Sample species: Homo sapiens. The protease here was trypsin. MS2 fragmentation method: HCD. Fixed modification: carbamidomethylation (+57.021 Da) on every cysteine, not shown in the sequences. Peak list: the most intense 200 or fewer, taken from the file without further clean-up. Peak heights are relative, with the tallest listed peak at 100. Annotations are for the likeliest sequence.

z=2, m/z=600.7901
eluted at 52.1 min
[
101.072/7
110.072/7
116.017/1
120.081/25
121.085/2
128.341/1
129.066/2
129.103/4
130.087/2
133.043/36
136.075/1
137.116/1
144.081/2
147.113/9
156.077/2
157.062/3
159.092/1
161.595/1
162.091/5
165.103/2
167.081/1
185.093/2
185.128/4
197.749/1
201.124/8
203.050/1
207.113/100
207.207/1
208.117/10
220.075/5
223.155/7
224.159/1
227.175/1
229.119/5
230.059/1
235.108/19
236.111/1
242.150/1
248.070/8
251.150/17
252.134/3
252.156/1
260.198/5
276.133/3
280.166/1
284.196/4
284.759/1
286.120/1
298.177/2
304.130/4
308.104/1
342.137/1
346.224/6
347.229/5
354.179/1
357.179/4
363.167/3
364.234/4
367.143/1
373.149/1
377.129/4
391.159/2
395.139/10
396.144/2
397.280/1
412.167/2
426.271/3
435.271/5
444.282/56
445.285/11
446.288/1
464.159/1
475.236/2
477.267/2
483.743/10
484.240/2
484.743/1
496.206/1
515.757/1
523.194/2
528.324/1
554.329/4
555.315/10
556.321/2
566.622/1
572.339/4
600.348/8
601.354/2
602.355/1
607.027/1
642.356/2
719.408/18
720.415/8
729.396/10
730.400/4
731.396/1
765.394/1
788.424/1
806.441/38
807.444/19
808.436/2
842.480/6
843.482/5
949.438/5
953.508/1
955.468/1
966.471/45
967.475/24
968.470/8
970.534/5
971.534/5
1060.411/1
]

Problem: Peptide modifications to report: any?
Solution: Modifications to report: none.

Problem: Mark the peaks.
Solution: 101.072 is immonium Q; 120.081 is immonium F; 121.085 is immonium F isotope; 129.103 is y(1)-H2O; 130.087 is y(1)-NH3; 133.043 is immonium C(cam); 147.113 is y(1); 167.081 is internal-PS-H2O; 185.093 is internal-PS; 201.124 is internal-SL; 207.113 is a(2); 208.117 is a(2) isotope; 220.075 is internal-CS-CO; 230.059 is internal-CS-H2O; 235.108 is b(2); 236.111 is b(2) isotope; 248.070 is internal-CS; 260.198 is y(2); 276.133 is internal-FQ; 280.166 is internal-PSL-H2O; 298.177 is internal-PSL; 308.104 is internal-FC; 363.167 is internal-SFQ; 367.143 is a(3); 377.129 is b(3)-H2O; 395.139 is b(3); 396.144 is b(3) isotope; 426.271 is y(4)-H2O; 444.282 is y(4); 445.285 is y(4) isotope; 446.288 is y(4) 2nd isotope; 464.159 is b(4)-H2O; 483.743 is y(8)++; 484.240 is y(8)++ isotope; 484.743 is y(8)++ 2nd isotope; 523.194 is internal-CSFQ; 554.329 is y(5)-H2O; 555.315 is y(5)-NH3; 556.321 is y(5)-NH3 isotope; 572.339 is y(5); 719.408 is y(6); 720.415 is y(6) isotope; 788.424 is y(7)-H2O; 806.441 is y(7); 807.444 is y(7) isotope; 949.438 is y(8)-NH3; 966.471 is y(8); 967.475 is y(8) isotope; 968.470 is y(8) 2nd isotope

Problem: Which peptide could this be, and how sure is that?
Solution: SFCSFQPSLK 0.99

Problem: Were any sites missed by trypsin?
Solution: No site was missed.

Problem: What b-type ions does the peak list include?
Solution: b2 and b3.